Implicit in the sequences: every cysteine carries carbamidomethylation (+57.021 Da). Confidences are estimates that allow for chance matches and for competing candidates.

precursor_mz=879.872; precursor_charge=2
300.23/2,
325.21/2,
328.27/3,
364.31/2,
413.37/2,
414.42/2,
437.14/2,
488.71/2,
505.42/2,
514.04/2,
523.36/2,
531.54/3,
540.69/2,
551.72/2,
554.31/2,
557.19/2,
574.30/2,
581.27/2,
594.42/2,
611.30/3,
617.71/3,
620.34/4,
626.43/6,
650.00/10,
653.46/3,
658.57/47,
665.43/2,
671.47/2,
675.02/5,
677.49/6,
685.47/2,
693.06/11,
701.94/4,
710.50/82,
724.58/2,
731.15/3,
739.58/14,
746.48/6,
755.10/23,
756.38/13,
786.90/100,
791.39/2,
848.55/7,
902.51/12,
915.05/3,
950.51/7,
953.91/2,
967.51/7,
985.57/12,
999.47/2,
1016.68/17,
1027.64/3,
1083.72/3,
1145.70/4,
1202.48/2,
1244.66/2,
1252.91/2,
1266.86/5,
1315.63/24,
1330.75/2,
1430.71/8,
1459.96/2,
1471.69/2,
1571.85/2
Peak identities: 620.34 = y5, 677.49 = y6, 902.51 = y9, 1016.68 = y10, 1145.70 = y11, 1315.63 = y13, 658.57 = y13^2, 701.94 = y14^2, 786.90 = y16^2, 985.57 = b11, 1471.69 = b16, 328.27 = y3-NH3, 756.38 = y7-H2O, 999.47 = y10-NH3, 693.06 = y14-H2O^2, 967.51 = b11-H2O
Call: GEP(ox)GSP(ox)GENGAPGQM(ox)GP(ox)R, 35% or GEP(ox)GSP(ox)GENGAP(ox)GQM(ox)GPR, 25% or GEP(ox)GSP(ox)GENGAP(ox)GQMGP(ox)R, 15%
Localization is not certain.

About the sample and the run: The sample under study is from Homo sapiens. The study asks how the extracellular matrix differs between healthy human fimbria, the site of serous tubal intraepithelial lesions, and the proximal fallopian tube and ovary, to find matrix proteins that may help transformation and metastasis to the ovary in high-grade serous ovarian cancer. Fresh healthy tissues were enriched for the matrisome fraction and analysed by label-free proteomics. The sample: material: fimbria; clinical group: healthy; extract: ECM-enriched fraction. Digestion: trypsin. The data come from Q Exactive. Fragments were measured at unit resolution, so match them within 0.5 m/z.